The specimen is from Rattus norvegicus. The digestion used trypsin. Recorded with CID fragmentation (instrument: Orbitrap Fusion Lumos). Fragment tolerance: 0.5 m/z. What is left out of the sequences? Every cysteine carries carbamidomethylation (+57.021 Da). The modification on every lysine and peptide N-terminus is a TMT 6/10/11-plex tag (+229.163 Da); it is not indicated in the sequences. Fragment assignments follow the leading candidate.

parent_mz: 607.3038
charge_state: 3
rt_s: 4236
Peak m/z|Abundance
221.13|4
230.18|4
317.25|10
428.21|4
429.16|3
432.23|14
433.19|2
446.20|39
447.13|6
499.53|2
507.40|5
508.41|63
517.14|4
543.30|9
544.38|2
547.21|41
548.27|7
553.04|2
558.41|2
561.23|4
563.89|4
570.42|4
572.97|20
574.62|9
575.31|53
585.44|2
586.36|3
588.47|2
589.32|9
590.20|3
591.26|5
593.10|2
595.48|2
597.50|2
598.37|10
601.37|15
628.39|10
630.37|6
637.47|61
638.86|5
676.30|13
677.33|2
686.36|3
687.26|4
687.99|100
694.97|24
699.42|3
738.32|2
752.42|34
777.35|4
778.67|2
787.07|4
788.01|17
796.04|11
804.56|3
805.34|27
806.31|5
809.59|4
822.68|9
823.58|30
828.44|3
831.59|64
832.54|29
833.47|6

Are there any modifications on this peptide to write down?
None to report.

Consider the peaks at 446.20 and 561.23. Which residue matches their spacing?
Measured gap 115.03 versus residue mass 115.03: a match to aspartate (D).

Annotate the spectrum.
446.20 y4 | 561.23 y5 | 508.41 y7^2 | 572.97 y8^2 | 637.47 y9^2 | 694.97 y10^2 | 432.23 b2 | 547.21 b3 | 676.30 b4 | 805.34 b5 | 630.37 b7^2 | 687.99 b8^2 | 788.01 b10^2 | 823.58 b11^2 | 428.21 y4-H2O | 543.30 y5-H2O | 628.39 y9-H2O^2 | 317.25 b1 or y3 | 752.42 y11^2 or b9^2 | 601.37 parent-H2O^3 | 433.19 b2 M+1 | 447.13 y4 M+1 | 544.38 y5-H2O M+1 | 548.27 b3 M+1 | 677.33 b4 M+1 | 806.31 b5 M+1

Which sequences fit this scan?
1) SDDEEPKDEAAR 0.99

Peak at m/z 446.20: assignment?
That's y4 at m/z 446.20, in other words the last 4 residues (EAAR), charge 1+.

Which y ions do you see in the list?
y4, y5, y7, y8, y9 and y10.

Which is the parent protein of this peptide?
Membrane-associated progesterone receptor component 1 (Pgrmc1, P70580), residues 181 to 192.